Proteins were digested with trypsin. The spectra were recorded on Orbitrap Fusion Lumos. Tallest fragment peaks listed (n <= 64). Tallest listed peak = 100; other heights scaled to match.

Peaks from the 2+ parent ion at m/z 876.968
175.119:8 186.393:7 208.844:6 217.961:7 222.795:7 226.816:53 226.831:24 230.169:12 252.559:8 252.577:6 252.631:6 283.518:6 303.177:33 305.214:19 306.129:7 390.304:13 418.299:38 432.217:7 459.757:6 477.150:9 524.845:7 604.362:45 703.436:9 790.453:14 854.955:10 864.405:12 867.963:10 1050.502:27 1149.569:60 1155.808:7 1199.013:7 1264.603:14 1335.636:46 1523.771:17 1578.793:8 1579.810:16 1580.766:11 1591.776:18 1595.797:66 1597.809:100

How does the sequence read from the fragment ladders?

Precursor m/z = 876.968, charge = 2+, neutral mass = 1751.921 Da.

y ladder (C-terminus first), start = water + proton (19.018):
y1 175.119: +156.101 = R
y2 303.177: +128.058 = Q
y3 432.217: +129.040 = E
y ion 864.405: +432.188 = residues left unassigned
y ion 1050.502: +186.097 = possibly W, or S + V (order not shown)
y ion 1149.569: +99.067 = V
y ion 1264.603: +115.034 = D
y ion 1335.636: +71.033 = A
MH+ exceeds the last y ion by 417.29, corresponding to L/I with the terminal +304.21

b ladder as read from the N-terminus, with a proton (1.007) as the base:
b1 418.299: +417.292 = L/I with the terminal +304.21
b ion 604.362: +186.063 = possibly W, or A + D, or E + G (order not shown)
b ion 703.436: +99.074 = V
b ion 790.453: +87.017 = S

Joining the ladders at b 790.453 and y 864.405: 99.08 = V

What the steps support is (tmtpro)-LADVSV[432.188]EQR; they leave the rest open. Each L may be isoleucine.

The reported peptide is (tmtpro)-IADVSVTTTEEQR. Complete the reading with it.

The gap of 432.188 is TTTE, calculated 432.186.
Whole peptide: calculated 1751.923 Da, measured 1751.921.

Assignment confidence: firm, 99%
Peak annotations: 175.119 = y1, 303.177 = y2, 305.214 = cleaved tag, 390.304 = a1, 418.299 = b1, 432.217 = y3, 604.362 = b3, 703.436 = b4, 790.453 = b5, 864.405 = y7, 867.963 = parent-H2O 2+, 1050.502 = y9, 1149.569 = y10, 1264.603 = y11, 1335.636 = y12